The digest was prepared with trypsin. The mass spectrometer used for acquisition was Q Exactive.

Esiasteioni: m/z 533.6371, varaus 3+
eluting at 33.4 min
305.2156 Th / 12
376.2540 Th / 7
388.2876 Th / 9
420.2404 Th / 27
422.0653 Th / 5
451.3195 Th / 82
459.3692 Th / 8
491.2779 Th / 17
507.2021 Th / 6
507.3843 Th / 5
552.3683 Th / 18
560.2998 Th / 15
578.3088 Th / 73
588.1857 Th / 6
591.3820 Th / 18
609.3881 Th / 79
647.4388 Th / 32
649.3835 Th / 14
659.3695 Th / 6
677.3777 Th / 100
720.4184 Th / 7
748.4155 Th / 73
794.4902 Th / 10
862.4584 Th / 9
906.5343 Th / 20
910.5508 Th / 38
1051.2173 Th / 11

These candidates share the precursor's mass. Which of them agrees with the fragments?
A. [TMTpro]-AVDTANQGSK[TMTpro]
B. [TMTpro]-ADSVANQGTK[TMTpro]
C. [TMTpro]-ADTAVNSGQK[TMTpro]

[TMTpro]-ADSVANQGTK[TMTpro], listed as B.

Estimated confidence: confident, 99%
Ion assignments: 305.2156 [whole tag]; 376.2540 [b1]; 451.3195 [y1]; 491.2779 [b2]; 552.3683 [y2]; 560.2998 [b3-H2O]; 578.3088 [b3]; 591.3820 [y3-H2O]; 609.3881 [y3]; 649.3835 [a4]; 659.3695 [b4-H2O]; 677.3777 [b4]; 720.4184 [y4-NH3]; 748.4155 [b5]; 862.4584 [b6]